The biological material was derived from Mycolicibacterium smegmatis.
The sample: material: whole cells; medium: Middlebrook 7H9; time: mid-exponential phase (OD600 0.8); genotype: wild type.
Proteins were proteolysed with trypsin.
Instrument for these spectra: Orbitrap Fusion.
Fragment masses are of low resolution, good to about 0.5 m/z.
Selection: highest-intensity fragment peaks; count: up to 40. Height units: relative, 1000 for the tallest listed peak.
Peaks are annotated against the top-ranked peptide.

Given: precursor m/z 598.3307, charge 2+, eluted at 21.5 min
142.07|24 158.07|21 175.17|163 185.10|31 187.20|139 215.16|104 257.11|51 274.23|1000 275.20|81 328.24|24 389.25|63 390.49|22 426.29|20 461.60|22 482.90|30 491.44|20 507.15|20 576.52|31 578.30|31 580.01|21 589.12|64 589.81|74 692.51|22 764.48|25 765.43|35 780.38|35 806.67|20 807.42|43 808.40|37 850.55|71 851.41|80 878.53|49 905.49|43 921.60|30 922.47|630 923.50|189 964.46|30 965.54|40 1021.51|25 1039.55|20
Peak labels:
158.07: y1-17
175.17: y1
187.20: a2
215.16: b2
257.11: y2-17
274.23: y2
328.24: b3
389.25: y3
692.51: b6
780.38: y6-17
807.42: b7
850.55: y7-18
851.41: y7-17
905.49: b8-17
922.47: b8
923.50: b8 13C
964.46: y8-17
1021.51: b9
Candidates:
- TLIAHRDDVR: 0.99
Calculated mass: 1194.6469 Da | Cleavages seen: 6 of 9 | Protein match: Protease 2 (MSMEG_5839, A0R4H9) | Position in protein: 327-336